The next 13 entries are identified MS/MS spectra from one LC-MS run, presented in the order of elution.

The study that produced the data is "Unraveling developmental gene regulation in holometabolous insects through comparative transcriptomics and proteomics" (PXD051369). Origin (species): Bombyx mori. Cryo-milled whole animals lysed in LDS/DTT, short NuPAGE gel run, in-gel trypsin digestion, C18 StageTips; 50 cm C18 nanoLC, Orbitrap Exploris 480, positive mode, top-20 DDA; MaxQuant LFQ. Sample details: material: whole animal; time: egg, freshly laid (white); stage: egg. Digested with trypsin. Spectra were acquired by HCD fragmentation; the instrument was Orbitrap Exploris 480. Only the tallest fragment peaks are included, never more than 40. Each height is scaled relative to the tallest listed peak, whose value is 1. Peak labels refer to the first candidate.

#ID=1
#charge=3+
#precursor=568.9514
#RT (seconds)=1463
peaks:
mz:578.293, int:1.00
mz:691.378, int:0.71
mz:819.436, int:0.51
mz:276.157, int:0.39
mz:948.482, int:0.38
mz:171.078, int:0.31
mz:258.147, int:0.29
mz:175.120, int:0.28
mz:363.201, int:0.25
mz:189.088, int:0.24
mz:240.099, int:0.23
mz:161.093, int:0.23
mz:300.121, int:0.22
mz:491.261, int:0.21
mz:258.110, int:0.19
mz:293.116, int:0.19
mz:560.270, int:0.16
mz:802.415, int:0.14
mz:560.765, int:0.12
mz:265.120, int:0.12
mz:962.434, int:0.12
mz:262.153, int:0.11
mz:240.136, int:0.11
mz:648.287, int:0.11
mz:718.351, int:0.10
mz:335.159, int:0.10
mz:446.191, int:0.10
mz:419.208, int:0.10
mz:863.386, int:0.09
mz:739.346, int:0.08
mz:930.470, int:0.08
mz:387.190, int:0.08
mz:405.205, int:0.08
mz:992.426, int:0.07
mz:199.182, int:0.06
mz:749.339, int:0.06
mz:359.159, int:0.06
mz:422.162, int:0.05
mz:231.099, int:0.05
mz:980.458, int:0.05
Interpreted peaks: 276.16 = y2, 405.21 = y3, 648.29 = y6, 749.34 = y7, 863.39 = y8, 992.43 = y9, 560.77 = y10^2, 739.35 = y13^2, 258.15 = y2-H2O, 387.19 = y3-H2O
Rank 1: VKLDEKENTGGEEEK (confidence 99%)
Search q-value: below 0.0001
Precursor neutral mass: 1703.832 Da
Residues the ladder does not order: V1-K2, L3-E5, G10-E12, E14-K15

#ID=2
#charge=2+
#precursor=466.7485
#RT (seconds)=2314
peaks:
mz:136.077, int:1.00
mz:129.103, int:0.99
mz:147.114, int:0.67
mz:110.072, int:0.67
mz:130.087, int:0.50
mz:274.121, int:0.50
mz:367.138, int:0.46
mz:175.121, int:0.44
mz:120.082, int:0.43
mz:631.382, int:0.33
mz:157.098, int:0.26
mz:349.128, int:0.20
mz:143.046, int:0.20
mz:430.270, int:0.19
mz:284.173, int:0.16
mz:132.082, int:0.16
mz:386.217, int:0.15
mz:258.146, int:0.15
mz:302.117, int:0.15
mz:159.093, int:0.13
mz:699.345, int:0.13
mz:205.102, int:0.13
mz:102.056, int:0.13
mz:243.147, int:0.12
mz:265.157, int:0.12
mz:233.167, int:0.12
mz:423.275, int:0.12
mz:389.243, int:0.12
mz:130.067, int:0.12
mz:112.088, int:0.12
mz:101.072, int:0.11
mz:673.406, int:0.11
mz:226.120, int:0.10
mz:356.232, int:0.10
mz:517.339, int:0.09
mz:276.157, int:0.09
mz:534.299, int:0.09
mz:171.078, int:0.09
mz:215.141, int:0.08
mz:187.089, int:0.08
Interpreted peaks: 147.11 = y1, 276.16 = y2, 389.24 = y3, 517.34 = y4, 631.38 = y5, 302.12 = b2, 129.10 = y1-H2O, 130.09 = y1-NH3, 258.15 = y2-H2O, 274.12 = a2, 356.23 = int(NKI), 102.06 = imm(E), 159.09 = imm(W)
Rank 1: DWNKIEK (confidence 99%)
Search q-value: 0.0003
Precursor neutral mass: 931.482 Da
Residues the ladder does not order: D1-W2

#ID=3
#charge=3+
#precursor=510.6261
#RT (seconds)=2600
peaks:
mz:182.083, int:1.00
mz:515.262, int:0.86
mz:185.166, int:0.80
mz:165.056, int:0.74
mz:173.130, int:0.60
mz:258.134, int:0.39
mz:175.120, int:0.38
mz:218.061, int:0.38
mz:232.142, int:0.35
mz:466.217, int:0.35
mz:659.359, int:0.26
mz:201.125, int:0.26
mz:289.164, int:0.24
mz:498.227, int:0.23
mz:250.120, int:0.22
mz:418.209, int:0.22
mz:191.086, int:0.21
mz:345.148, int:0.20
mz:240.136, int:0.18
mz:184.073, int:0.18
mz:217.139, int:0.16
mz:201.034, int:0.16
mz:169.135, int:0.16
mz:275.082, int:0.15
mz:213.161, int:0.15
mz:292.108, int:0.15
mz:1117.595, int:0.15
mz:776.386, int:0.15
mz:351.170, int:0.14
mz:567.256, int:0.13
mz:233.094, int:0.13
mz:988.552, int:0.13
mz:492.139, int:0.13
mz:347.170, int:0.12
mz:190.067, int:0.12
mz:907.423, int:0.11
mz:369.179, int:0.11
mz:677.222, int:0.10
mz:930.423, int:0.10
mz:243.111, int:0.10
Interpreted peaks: 988.55 = y8, 1117.60 = y9, 659.36 = y11^2, 213.16 = b2, 185.17 = a2
Rank 1: VISLENENKDLKK (confidence 90%)
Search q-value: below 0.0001
Precursor neutral mass: 1528.856 Da
Residues the ladder does not order: V1-I2, S3-L4, N6-K13

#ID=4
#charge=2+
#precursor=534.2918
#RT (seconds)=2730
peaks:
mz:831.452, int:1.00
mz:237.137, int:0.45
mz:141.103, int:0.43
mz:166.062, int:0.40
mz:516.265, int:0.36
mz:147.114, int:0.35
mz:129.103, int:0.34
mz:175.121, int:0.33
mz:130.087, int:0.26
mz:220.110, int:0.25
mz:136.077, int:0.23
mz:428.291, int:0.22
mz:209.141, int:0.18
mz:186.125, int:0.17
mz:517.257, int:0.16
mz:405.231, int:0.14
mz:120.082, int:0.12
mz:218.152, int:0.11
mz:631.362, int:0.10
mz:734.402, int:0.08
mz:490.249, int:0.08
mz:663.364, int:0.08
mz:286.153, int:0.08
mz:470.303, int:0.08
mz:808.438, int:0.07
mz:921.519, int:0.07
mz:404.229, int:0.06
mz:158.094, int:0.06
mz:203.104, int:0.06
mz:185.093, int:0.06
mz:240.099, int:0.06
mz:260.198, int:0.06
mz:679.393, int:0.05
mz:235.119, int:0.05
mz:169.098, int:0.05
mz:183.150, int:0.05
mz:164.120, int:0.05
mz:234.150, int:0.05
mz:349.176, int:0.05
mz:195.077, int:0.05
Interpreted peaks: 175.12 = y1, 663.36 = y6, 734.40 = y7, 831.45 = y8, 237.14 = b2, 405.23 = b4, 158.09 = y1-NH3, 209.14 = a2, 120.08 = imm(F)
Rank 1: VHPAFANVGR (confidence 90%)
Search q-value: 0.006
Precursor neutral mass: 1066.569 Da
Residues the ladder does not order: V1-H2, F5-G9

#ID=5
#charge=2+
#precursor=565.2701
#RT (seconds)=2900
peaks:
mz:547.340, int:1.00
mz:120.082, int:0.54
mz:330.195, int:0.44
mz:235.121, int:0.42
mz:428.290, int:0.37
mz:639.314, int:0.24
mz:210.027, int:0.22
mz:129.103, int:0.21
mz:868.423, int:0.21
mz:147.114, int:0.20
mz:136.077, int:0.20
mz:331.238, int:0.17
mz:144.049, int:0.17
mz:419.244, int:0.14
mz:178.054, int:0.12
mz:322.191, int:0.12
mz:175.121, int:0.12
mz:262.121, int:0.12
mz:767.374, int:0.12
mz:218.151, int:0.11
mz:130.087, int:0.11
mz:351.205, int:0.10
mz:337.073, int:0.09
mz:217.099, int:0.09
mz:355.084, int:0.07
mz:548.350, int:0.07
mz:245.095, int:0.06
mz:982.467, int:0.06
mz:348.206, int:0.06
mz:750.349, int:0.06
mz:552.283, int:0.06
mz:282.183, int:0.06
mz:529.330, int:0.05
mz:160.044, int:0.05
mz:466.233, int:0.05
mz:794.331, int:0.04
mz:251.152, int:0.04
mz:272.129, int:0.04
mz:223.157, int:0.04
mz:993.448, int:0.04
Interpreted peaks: 175.12 = y1, 322.19 = y2, 552.28 = y4, 639.31 = y5, 767.37 = y6, 868.42 = y7, 982.47 = y8, 262.12 = b2, 750.35 = y6-NH3, 245.10 = b2-NH3, 120.08 = imm(F)
Rank 1: FNTQSTEFR (confidence 99%)
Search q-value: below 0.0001
Precursor neutral mass: 1128.526 Da
Residues the ladder does not order: T6-E7

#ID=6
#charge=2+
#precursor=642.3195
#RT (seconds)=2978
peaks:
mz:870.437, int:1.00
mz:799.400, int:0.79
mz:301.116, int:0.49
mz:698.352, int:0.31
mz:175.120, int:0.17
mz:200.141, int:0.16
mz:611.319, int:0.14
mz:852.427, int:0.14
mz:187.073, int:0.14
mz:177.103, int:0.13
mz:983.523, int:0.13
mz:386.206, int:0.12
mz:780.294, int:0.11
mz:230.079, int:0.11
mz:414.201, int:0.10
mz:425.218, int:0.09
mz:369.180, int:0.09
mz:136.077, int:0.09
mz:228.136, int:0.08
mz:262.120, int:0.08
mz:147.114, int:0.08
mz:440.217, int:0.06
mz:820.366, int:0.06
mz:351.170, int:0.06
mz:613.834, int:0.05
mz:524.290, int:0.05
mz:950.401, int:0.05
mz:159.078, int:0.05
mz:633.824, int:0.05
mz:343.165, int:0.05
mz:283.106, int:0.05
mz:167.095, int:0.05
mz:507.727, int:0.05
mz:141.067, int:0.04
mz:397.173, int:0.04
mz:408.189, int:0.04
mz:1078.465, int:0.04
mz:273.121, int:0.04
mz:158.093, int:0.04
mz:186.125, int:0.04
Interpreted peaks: 175.12 = y1, 425.22 = y3, 524.29 = y4, 611.32 = y5, 698.35 = y6, 799.40 = y7, 870.44 = y8, 983.52 = y9, 187.07 = b2, 301.12 = b3, 414.20 = b4, 158.09 = y1-NH3, 408.19 = y3-NH3, 852.43 = y8-H2O, 283.11 = b3-H2O, 397.17 = b4-NH3, 159.08 = a2, 273.12 = a3, 386.21 = a4, 200.14 = int(NL-CO), 228.14 = int(NL), 230.08 = int(DN), 343.17 = int(DNL), 136.08 = imm(Y)
Rank 1: ADNLATSSVSYR (confidence 99%)
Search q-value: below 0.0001
Precursor neutral mass: 1282.624 Da
Residues the ladder does not order: A1-D2, S10-Y11

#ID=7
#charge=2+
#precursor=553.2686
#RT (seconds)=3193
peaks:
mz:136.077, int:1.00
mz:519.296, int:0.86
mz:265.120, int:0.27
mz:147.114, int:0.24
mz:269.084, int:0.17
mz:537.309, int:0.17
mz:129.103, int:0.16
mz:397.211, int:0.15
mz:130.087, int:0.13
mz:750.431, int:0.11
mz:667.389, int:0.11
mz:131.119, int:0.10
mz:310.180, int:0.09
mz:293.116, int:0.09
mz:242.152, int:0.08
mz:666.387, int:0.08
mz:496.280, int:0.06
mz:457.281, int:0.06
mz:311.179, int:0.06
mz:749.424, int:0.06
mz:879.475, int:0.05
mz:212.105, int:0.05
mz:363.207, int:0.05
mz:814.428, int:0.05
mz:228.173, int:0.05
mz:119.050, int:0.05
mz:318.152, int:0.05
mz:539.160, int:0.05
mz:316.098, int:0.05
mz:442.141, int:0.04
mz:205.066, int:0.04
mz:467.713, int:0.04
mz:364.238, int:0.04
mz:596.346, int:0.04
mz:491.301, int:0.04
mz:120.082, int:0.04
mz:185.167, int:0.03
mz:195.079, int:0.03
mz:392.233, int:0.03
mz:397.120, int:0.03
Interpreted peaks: 147.11 = y1, 310.18 = y2, 397.21 = y3, 496.28 = y4, 666.39 = y6, 293.12 = b2, 129.10 = y1-H2O, 130.09 = y1-NH3, 749.42 = y7-CH4SO, 265.12 = a2, 205.07 = int(M[+15.9949]G), 318.15 = int(M[+15.9949]GL), 136.08 = imm(Y)
Rank 1: YEM[+15.9949]GLVSYK (confidence 99%)
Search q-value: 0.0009
Precursor neutral mass: 1104.523 Da
Residues the ladder does not order: Y1-E2, G4-L5

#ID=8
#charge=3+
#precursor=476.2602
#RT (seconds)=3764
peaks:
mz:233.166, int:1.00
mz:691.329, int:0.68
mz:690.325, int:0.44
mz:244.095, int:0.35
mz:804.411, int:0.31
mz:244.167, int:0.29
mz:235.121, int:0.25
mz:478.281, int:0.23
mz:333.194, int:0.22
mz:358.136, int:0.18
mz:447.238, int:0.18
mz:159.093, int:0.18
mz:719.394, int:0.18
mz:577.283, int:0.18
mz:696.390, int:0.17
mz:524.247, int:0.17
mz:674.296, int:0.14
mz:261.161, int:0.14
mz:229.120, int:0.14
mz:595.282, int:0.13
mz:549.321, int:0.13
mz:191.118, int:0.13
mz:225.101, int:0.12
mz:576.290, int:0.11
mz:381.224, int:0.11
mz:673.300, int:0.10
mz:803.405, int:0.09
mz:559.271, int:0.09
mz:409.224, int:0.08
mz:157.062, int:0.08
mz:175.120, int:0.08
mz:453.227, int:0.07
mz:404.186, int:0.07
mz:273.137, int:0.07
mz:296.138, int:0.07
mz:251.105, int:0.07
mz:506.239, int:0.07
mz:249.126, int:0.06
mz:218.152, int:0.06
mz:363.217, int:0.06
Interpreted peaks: 719.39 = y6, 225.10 = b2, 296.14 = b3, 409.22 = b4, 524.25 = b5, 595.28 = b6, 506.24 = b5-H2O, 577.28 = b6-H2O, 381.22 = a4
Rank 1: HSAIDAIDKELSK (confidence 90%)
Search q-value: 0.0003
Precursor neutral mass: 1425.759 Da
Residues the ladder does not order: H1-S2, D8-K13

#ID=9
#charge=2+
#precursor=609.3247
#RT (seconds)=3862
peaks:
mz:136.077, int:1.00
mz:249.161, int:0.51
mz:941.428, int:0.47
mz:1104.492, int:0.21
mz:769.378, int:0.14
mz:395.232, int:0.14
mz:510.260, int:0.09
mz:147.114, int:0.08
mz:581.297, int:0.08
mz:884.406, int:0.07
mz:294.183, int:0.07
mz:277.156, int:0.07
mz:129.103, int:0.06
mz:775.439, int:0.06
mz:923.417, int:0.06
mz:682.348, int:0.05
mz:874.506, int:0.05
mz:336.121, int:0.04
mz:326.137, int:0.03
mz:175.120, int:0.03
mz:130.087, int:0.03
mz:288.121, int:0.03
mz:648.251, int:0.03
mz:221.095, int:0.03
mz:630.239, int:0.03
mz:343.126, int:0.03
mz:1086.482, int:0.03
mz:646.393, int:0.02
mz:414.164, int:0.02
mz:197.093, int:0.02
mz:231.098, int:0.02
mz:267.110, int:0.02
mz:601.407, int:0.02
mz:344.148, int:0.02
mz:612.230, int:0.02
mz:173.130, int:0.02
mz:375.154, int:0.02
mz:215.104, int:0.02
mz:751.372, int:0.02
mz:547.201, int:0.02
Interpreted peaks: 175.12 = y1, 646.39 = y5, 775.44 = y6, 874.51 = y7, 215.10 = b2, 344.15 = b3, 197.09 = b2-H2O, 326.14 = b3-H2O
Rank 1: [+42.0106]-ATEVEETIKR (confidence 90%)
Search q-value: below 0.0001
Precursor neutral mass: 1216.635 Da
Residues the ladder does not order: A1-T2, E6-K9

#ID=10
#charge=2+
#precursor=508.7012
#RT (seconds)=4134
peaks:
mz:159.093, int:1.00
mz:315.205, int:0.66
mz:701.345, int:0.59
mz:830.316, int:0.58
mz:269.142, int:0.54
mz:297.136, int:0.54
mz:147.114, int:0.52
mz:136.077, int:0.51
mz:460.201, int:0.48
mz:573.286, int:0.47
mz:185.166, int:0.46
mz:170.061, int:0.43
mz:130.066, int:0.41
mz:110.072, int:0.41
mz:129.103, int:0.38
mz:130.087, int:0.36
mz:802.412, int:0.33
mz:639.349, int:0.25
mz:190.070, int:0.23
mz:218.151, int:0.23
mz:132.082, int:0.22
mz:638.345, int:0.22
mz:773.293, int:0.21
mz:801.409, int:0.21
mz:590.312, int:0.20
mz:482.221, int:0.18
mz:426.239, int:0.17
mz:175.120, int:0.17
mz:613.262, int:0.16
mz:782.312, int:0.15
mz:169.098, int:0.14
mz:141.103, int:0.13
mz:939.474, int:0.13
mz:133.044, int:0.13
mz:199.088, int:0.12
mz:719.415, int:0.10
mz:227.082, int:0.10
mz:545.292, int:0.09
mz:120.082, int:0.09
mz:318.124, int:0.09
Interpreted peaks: 175.12 = y1, 482.22 = y3, 613.26 = y4, 773.29 = y5, 830.32 = y6, 318.12 = y2-NH3, 120.08 = imm(F), 133.04 = imm(C(cam)), 159.09 = imm(W)
Rank 1: WGC[+57.0215]MFC[+57.0215]R (confidence 99%)
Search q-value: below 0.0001
Precursor neutral mass: 1015.388 Da
Residues the ladder does not order: F5-C6

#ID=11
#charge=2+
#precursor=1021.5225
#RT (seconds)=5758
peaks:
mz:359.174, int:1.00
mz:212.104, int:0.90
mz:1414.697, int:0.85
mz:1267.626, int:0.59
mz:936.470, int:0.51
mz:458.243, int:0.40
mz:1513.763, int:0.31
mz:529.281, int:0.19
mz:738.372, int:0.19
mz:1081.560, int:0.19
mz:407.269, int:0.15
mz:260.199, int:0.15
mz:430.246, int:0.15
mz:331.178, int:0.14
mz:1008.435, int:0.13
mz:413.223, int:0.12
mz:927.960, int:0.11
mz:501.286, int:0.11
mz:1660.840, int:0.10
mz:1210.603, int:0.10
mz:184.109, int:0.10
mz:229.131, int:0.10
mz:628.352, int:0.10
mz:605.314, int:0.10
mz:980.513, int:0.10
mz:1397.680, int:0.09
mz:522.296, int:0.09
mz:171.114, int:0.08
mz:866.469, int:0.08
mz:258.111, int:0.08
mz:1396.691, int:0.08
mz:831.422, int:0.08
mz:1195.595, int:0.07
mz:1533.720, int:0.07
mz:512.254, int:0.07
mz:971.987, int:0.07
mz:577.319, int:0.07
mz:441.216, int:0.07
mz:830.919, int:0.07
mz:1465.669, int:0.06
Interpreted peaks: 260.20 = y2, 407.27 = y3, 522.30 = y4, 738.37 = y6, 866.47 = y7, 980.51 = y8, 1081.56 = y9, 1210.60 = y10, 1267.63 = y11, 1414.70 = y12, 1513.76 = y13, 1660.84 = y14, 830.92 = y14^2, 936.47 = y16^2, 971.99 = y17^2, 171.11 = b2, 529.28 = b5, 628.35 = b6, 1396.69 = y12-H2O, 1397.68 = y12-NH3, 927.96 = y16-NH3^2, 512.25 = b5-NH3, 501.29 = a5, 184.11 = int(PN-CO), 212.10 = int(PN), 359.17 = int(PNF), 458.24 = int(PNFV), 605.31 = int(PNFVF), 831.42 = y14^2+i
Rank 1: VAPNFVFGETNKSEDFLK (confidence 99%)
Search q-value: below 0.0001
Precursor neutral mass: 2041.030 Da
Residues the ladder does not order: P3-N4, S13-E14, L17-K18

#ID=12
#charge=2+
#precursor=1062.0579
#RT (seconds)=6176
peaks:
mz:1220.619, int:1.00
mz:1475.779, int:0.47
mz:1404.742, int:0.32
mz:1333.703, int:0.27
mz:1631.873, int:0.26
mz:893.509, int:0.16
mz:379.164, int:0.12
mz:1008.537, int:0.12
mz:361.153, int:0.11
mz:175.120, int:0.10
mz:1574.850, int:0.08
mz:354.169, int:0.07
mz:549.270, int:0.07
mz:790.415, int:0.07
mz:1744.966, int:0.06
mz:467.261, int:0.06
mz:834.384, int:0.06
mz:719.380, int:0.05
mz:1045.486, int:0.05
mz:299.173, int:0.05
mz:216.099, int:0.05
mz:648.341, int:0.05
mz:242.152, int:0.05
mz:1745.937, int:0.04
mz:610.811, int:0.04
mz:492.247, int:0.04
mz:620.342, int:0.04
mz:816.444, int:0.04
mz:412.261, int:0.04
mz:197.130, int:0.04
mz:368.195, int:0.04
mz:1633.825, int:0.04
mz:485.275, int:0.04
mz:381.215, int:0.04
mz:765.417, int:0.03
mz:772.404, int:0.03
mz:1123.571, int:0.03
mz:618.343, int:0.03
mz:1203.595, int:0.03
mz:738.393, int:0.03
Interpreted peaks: 175.12 = y1, 618.34 = y5, 765.42 = y6, 893.51 = y7, 1008.54 = y8, 1123.57 = y9, 1220.62 = y10, 610.81 = y10^2, 1333.70 = y11, 1404.74 = y12, 1475.78 = y13, 738.39 = y13^2, 1574.85 = y14, 1631.87 = y15, 816.44 = y15^2, 1744.97 = y16, 379.16 = b3, 492.25 = b4, 549.27 = b5, 648.34 = b6, 719.38 = b7, 790.42 = b8, 1633.83 = b15, 1203.60 = y10-NH3, 361.15 = b3-H2O, 772.40 = b8-H2O, 620.34 = a6, 216.10 = int(SQ), 242.15 = int(QL), 299.17 = int(QLG)
Rank 1: YSQLGVAALPDDKFQALMR (confidence 99%)
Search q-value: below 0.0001
Precursor neutral mass: 2122.101 Da
Residues the ladder does not order: Y1-Q3, A16-M18

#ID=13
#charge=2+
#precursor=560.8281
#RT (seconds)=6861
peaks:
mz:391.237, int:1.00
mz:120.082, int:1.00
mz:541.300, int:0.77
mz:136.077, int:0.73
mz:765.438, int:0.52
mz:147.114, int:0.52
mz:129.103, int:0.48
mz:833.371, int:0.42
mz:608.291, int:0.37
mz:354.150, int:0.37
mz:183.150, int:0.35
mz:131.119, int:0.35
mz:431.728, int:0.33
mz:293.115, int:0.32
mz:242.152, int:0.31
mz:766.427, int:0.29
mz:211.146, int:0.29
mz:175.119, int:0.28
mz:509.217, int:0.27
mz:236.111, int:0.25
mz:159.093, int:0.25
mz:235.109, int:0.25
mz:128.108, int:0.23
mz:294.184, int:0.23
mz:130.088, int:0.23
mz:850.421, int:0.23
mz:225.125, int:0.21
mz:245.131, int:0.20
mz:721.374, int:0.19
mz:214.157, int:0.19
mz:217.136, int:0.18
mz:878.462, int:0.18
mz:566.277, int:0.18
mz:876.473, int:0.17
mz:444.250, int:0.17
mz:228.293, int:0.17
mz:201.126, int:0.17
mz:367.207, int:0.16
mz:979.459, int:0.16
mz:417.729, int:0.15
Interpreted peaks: 147.11 = y1, 294.18 = y2, 766.43 = y6, 242.15 = b2, 129.10 = y1-H2O, 130.09 = y1-NH3, 225.13 = b2-NH3, 214.16 = a2, 120.08 = imm(F)
Rank 1: QLLMDLLFK (confidence 98%)
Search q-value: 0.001
Precursor neutral mass: 1119.642 Da
Residues the ladder does not order: Q1-L2, M4-L7